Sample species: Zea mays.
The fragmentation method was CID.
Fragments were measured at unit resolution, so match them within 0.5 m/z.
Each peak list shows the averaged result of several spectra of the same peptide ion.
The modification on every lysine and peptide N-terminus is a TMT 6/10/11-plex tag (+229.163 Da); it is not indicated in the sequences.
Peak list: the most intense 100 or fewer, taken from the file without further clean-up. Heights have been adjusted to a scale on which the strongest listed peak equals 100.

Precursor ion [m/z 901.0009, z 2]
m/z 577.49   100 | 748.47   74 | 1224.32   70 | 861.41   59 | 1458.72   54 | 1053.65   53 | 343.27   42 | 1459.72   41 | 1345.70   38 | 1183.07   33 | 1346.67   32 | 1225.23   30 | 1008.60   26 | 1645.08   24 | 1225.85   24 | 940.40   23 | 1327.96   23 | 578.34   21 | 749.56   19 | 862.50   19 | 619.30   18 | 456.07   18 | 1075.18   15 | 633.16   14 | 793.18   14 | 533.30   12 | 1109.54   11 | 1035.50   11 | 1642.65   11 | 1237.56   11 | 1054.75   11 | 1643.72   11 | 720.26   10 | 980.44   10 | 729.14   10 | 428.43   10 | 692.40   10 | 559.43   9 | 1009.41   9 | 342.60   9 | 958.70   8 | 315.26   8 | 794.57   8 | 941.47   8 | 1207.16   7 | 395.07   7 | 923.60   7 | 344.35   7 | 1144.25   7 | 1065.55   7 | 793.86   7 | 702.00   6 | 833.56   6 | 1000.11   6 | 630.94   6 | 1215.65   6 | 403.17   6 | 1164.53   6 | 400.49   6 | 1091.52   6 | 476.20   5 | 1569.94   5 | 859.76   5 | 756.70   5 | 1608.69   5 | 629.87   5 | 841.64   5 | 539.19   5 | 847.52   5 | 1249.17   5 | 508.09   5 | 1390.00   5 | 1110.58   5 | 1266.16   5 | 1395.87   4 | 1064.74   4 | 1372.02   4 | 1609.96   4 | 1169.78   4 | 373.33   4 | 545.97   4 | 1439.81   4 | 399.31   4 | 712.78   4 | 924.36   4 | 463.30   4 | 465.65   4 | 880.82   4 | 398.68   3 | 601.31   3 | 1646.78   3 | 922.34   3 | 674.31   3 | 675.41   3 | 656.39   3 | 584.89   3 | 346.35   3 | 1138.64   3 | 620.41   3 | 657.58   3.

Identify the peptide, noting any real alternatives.
LIYELFTDTLTSR - firm, 99%

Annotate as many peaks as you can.
- 315.26: a1
- 343.27: b1
- 428.43: a2
- 456.07: b2
- 476.20: y4
- 559.43: y5-H2O
- 577.49: y5
- 578.34: y5+i
- 601.31: b3-H2O
- 619.30: b3
- 620.41: b3+i
- 674.31: y6-H2O
- 692.40: y6
- 748.47: b4
- 749.56: b4+i
- 793.18: y7
- 833.56: a5
- 861.41: b5
- 862.50: b5+i
- 940.40: y8
- 941.47: y8+i
- 1008.60: b6
- 1009.41: b6+i
- 1035.50: y9-H2O
- 1053.65: y9
- 1054.75: y9+i
- 1091.52: b7-H2O
- 1109.54: b7
- 1110.58: b7+i
- 1164.53: y10-H2O
- 1345.70: y11
- 1346.67: y11+i
- 1458.72: y12
- 1459.72: y12+i

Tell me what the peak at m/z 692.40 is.
The ion y6 gives the peak at m/z 692.40; it corresponds to the last 6 residues (DTLTSR), charge 1+.

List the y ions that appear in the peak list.
y4, y5, y6, y7, y8, y9, y11 and y12.

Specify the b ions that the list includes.
b1, b2, b3, b4, b5, b6 and b7.